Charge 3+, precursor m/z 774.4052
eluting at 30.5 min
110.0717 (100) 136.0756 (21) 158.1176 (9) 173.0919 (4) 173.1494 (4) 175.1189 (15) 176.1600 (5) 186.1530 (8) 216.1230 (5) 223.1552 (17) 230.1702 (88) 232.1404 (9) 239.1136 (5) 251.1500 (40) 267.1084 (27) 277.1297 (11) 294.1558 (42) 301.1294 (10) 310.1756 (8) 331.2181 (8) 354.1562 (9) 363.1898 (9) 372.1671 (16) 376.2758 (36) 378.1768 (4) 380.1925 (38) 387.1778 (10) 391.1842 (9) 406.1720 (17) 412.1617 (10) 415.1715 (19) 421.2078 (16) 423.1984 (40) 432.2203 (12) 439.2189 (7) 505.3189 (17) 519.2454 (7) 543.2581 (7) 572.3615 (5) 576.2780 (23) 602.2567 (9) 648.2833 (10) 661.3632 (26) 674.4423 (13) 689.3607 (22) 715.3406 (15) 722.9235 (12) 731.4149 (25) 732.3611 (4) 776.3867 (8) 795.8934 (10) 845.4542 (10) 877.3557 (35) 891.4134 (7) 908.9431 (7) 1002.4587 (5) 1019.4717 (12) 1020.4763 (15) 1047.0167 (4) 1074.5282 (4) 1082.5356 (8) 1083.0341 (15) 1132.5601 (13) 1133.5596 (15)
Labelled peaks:
376.28: y1
505.32: y2
731.41: y4
845.45: y5
722.92: y8++
519.25: b2
648.28: b3
877.36: b6
795.89: b10++
908.94: b12++
230.17: intact tag
Leading candidate: (+229.16)-C(+57.02)Q(+0.98)EGGDIK(+229.16)ENPEEK(+229.16) [firm, 99%]
PTMs: a TMT 6/10/11-plex tag on the N-terminus, carbamidomethylation on C1, deamidation on Q2, a TMT 6/10/11-plex tag on K8 and a TMT 6/10/11-plex tag on K14
Theoretical neutral mass: 2320.1825 Da
Error: +4.8 ppm
Bond coverage: 7 of 13
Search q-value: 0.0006
Source protein: Junctophilin-1 (Jph1, Q9ET80)
Protein positions: 428-441
Precursor neutral mass: 2320.194 Da

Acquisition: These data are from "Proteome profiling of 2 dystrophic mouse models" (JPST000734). Source organism: Mus musculus. The sample: strain: C57BL/6 background; material: tibialis anterior muscle; health: mixed: healthy and Duchenne muscular dystrophy models; time: 16 weeks of age; multiplexed genotypes: wild type, mdx, mdx52 (3 mice each); fraction: IEF fraction 17. The proteins had been digested by trypsin. The instrument in this experiment was Q Exactive; ions were fragmented by HCD.